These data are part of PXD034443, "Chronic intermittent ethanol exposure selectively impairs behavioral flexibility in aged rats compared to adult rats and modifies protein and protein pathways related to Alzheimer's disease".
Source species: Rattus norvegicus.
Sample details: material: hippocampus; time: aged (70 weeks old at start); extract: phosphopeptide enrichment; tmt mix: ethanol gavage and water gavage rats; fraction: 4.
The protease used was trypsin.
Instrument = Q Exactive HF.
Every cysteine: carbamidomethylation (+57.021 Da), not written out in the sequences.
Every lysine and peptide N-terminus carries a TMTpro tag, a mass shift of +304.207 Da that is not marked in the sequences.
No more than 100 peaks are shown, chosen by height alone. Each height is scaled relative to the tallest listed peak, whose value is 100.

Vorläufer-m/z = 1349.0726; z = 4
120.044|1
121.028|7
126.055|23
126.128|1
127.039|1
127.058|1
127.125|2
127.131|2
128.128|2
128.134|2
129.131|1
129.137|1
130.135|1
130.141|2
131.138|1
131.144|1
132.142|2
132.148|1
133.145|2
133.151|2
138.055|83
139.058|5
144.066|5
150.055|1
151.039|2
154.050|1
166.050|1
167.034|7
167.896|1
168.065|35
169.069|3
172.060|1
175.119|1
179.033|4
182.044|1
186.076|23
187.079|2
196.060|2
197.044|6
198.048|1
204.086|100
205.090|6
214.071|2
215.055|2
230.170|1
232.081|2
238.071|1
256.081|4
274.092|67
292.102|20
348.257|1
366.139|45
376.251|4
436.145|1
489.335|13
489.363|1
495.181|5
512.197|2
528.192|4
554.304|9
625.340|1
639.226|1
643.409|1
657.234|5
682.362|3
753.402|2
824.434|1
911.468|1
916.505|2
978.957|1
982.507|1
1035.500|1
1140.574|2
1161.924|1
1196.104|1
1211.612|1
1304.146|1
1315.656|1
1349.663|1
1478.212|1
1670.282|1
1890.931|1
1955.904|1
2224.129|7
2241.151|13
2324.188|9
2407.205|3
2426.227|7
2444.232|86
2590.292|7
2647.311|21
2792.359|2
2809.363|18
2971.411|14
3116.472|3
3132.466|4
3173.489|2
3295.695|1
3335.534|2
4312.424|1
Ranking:
- ALPGGTDNASAASAAGAPGPQR plus an N-glycan near 3152 Da; its composition is open	high, 90%
Neutral mass: 5392.261 Da
Matched peaks:
126.128 reporter
127.125 reporter
127.131 reporter
128.128 reporter
128.134 reporter
129.131 reporter
129.137 reporter
130.135 reporter
130.141 reporter
131.138 reporter
131.144 reporter
132.142 reporter
132.148 reporter
133.145 reporter
133.151 reporter
138.055 oxonium HexNAc fragment
139.058 oxonium HexNAc fragment 13C
144.066 oxonium HexNAc fragment
168.065 oxonium HexNAc-2H2O
169.069 oxonium HexNAc-2H2O 13C
186.076 oxonium HexNAc-H2O
187.079 oxonium HexNAc-H2O 13C
204.086 oxonium HexNAc
205.090 oxonium HexNAc 13C
274.092 oxonium NeuAc-H2O
292.102 oxonium NeuAc
348.257 a1
366.139 oxonium HexHexNAc
376.251 b1
489.335 b2
528.192 oxonium Hex2HexNAc
554.304 y5
657.234 oxonium HexHexNAcNeuAc
682.362 y7
753.402 y8
824.434 y9
911.468 y10
916.505 b7
982.507 y11
1140.574 y13
2241.151 Y0
2444.232 Y1
2647.311 Y2
2809.363 Y3
2971.411 Y4